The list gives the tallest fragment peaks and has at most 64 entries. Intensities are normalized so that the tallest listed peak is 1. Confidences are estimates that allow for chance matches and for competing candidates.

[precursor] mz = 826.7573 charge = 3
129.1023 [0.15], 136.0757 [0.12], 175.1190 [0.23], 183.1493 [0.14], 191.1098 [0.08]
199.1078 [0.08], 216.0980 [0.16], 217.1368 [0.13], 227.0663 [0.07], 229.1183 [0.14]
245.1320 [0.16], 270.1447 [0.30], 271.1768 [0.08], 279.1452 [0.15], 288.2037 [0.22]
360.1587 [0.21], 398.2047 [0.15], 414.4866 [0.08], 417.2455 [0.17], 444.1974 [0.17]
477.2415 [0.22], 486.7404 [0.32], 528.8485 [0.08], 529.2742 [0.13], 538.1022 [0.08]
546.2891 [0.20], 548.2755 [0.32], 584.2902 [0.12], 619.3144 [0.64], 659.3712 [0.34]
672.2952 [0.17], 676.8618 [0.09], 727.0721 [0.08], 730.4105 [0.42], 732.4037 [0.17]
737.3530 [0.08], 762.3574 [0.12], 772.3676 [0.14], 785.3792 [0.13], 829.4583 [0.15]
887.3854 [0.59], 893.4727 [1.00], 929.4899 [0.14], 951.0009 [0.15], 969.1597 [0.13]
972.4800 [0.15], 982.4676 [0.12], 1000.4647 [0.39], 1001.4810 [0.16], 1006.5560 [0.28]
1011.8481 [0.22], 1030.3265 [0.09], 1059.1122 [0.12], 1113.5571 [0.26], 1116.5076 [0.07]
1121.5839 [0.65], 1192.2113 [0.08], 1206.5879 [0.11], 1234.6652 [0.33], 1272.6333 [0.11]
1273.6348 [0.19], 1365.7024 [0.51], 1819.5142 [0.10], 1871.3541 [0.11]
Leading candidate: SQGKGAGGEDLIMLDIYAIEELR
Certainty: 99%
Mods: none
Molecular formula: C107H176N28O37S
Monoisotopic mass: 2477.2472 Da
Error: +1.2 ppm
Explained intensity: 58%
Bonds covered: 16 of 22
Organism: Homo sapiens
Fragment assignments: [(175.1190, "y1 +R"), (288.2037, "y2 +L"), (417.2455, "y3 +E"), (546.2891, "y4 +E"), (659.3712, "y5 +I"), (730.4105, "y6 +A"), (893.4727, "y7 +Y"), (1006.5560, "y8 +I"), (1121.5839, "y9 +D"), (1234.6652, "y10 +L"), (1365.7024, "y11 +M"), (216.0980, "b2 +SQ"), (529.2742, "b6"), (772.3676, "b9 +GGE"), (887.3854, "b10 +D"), (444.1974, "b10^2"), (1000.4647, "b11 +L"), (1113.5571, "b12 +I"), (271.1768, "y2-NH3"), (982.4676, "b11-H2O"), (548.2755, "b12-H2O^2"), (972.4800, "a11"), (217.1368, "internal IM-CO"), (229.1183, "internal DL"), (245.1320, "internal IM"), (360.1587, "internal MLD"), (136.0757, "immonium Y")]

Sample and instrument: The material is from Homo sapiens. Sample details: clinical group: histologically normal; time: fetal; material: ovary; extract: basic reversed-phase peptide fractionation; method: basic reversed-phase fractionation, LTQ Orbitrap Elite; fraction: 24. The proteins had been digested by trypsin. The technique used to fragment the peptides was HCD.